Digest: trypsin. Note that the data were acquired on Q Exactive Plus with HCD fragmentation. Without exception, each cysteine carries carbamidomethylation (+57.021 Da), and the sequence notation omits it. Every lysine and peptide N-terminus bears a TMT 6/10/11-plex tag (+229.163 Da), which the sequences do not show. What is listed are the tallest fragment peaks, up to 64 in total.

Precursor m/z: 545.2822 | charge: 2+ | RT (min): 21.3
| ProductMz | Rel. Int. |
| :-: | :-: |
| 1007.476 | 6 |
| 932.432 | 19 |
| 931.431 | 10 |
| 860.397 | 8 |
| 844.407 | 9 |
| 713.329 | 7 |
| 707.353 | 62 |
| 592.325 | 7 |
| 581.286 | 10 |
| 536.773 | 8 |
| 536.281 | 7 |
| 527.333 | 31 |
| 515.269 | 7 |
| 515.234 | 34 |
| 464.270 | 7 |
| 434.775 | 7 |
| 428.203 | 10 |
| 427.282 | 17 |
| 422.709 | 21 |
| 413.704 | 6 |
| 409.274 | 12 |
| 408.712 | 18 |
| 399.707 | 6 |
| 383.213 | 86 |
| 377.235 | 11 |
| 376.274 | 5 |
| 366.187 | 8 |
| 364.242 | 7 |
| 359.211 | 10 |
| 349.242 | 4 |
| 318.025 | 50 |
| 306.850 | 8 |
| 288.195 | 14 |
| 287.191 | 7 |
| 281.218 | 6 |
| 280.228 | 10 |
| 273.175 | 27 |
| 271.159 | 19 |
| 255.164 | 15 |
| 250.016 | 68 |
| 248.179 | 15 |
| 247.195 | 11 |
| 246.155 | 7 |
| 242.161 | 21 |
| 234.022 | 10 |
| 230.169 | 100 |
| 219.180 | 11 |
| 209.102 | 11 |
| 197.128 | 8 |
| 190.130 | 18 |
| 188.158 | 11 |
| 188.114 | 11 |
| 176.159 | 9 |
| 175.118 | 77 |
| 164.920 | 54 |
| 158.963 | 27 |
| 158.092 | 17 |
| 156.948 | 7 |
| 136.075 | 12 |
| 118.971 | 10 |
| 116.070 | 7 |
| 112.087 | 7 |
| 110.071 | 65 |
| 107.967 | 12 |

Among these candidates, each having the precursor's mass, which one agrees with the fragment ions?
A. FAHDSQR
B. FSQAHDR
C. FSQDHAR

Option C. Tally of matched b and y ions: 3 for A, 5 for B and 10 for C.

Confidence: 0.99
Annotation:
imm H 110.071
imm R-NH3 112.087
y1-NH3 158.092
y1 175.118
whole tag 230.169
y2 246.155
a1 349.242
y3-NH3 366.187
b1 377.235
y3 383.213
b5-H2O²⁺ 413.704
b5²⁺ 422.709
b2 464.270
parent-H2O²⁺ 536.281
parent-NH3²⁺ 536.773
b3 592.325
b4 707.353
y6 713.329
b5 844.407